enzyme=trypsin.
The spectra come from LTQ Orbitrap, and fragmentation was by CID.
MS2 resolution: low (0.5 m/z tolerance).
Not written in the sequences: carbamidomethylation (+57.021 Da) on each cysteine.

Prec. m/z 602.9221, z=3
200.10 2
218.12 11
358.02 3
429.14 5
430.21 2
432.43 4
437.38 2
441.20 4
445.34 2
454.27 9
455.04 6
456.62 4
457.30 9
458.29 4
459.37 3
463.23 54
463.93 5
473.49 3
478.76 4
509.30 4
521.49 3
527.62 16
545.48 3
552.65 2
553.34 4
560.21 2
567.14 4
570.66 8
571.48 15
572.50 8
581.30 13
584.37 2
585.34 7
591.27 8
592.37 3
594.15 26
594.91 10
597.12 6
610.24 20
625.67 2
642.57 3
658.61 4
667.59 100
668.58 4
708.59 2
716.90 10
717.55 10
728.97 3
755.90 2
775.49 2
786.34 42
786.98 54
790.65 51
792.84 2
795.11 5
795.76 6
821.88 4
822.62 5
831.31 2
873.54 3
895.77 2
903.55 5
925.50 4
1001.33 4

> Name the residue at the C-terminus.
Lysine (K).

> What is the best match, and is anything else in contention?
QVFVDNCAACHGDDAK [0.99]

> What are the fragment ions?
218.12: y_2; 437.38: y_8(2+); 457.30: b_4-NH3; 458.29: b_4-NH3+i; 527.62: y_14(3+); 571.48: b_5-H2O; 667.59: y_12(2+); 716.90: y_13(2+); 786.34: b_14-H2O(2+); 790.65: y_14(2+)

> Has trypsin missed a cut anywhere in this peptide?
Missed sites: 0.

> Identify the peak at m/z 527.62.
The peak at m/z 527.62 comes from y_14(3+), that is, the last 14 residues (FVDNCAACHGDDAK), charge 3+.